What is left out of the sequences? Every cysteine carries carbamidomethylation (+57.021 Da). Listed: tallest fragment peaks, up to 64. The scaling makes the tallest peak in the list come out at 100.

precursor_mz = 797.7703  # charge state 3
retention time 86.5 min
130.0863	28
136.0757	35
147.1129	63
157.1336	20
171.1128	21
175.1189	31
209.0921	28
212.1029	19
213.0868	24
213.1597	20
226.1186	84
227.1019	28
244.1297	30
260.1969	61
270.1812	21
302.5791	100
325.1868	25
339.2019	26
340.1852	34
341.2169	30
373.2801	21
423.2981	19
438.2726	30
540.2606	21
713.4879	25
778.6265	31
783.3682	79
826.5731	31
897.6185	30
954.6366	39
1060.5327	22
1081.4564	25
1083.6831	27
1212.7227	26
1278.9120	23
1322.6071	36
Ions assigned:
mz,ion
226.1186,b2-H2O+
783.3682,b7+
147.1129,y1+
260.1969,y2+
954.6366,y9+
340.1852,b3-NH3+
826.5731,y7+
244.1297,b2+
341.2169,internal QIV
897.6185,y8+
130.0863,y1-NH3+
227.1019,b2-NH3+
1083.6831,y10+
339.2019,b3-H2O+
1212.7227,y11+
713.4879,y6+
213.0868,internal PD
373.2801,y3+
213.1597,internal IV
Call: DKLMASHPDLAEEGAIQIVIIK
P(correct): 99%
PTMs: none; Calculated mass: 2390.2879 Da; Mass error: +0.5 ppm; Explained intensity: 58%; Cleavages seen: 11 of 21; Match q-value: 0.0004; Protein match: Porphobilinogen deaminase, chloroplastic (KK1_025388, A0A151SCZ0); Precursor neutral mass: 2390.289 Da; Residues whose order the peaks leave open: D1-K2, L3-H7, P8-A11, Q17-V19

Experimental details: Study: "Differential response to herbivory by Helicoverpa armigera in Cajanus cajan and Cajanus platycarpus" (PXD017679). Sample species: Cajanus cajan. Leaf protein extraction, FASP digestion with trypsin, C18 stage-tip cleanup, LC-MS/MS on Q Exactive HF. Digest: trypsin. Source instrument: Q Exactive HF.